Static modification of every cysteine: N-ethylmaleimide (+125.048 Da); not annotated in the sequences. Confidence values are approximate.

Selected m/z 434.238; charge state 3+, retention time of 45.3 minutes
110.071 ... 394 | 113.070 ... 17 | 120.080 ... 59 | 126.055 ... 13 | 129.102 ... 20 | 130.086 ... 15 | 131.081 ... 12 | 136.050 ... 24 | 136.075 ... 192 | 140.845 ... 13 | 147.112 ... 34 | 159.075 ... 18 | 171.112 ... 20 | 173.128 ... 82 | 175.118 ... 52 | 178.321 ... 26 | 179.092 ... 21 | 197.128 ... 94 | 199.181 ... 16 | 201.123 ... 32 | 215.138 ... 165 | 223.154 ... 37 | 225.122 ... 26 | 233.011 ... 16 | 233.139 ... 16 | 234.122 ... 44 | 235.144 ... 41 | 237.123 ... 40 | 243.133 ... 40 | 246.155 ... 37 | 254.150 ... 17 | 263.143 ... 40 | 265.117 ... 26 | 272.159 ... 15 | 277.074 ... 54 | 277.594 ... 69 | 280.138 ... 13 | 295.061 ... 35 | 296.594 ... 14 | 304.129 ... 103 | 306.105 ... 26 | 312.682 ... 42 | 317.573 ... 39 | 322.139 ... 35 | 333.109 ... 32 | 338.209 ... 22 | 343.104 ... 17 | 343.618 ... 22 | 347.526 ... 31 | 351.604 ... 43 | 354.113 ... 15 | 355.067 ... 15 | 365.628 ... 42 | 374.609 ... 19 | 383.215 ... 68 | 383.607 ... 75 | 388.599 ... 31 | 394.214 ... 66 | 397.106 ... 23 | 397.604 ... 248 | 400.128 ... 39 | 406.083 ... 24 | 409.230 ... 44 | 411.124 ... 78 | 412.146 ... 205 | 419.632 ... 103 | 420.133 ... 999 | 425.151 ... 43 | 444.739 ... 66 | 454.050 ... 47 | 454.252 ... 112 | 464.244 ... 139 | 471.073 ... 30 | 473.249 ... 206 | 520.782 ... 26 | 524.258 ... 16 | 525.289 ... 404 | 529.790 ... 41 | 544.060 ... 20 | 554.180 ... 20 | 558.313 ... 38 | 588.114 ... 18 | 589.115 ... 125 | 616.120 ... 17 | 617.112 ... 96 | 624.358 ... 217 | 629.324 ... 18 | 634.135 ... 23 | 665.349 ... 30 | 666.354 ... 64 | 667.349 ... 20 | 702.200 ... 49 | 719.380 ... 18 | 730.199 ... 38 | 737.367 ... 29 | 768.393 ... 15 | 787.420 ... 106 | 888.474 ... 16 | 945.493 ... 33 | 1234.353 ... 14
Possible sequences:
#1 ELLGTYVAAHAR (0.99)
Modifications: none; Formula: C58H93N17O17; Backbone bonds with an ion: 10 of 11; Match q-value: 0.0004
Peak identities:
- y1, 175.118
- y2, 246.155
- y3, 383.215
- y4, 454.252
- y5, 525.289
- y6, 624.358
- y6^2+, 312.682
- y7, 787.420
- y7^2+, 394.214
- y8, 888.474
- y8^2+, 444.739
- y9, 945.493
- y9^2+, 473.249
- y10^2+, 529.790
- b2, 243.133
- y9-H2O^2+, 464.244
- y10-H2O^2+, 520.782
- b2-H2O, 225.122
- b3-H2O, 338.209
- a2, 215.138
- int. LGT-H2O, 254.150
- int. LGT, 272.159
- int. AAH, 280.138
- int. GTY-H2O, 304.129
- int. GTY, 322.139
- immonium H, 110.071
- immonium Y, 136.075

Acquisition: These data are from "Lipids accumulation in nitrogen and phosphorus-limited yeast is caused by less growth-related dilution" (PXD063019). Species listed for the study: Yarrowia lipolytica and Rhodotorula toruloides. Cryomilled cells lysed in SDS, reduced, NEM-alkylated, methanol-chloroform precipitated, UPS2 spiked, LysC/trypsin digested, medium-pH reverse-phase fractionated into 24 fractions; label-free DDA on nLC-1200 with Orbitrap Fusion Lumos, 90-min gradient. Proteins were cut into peptides with trypsin. Fragmented by HCD.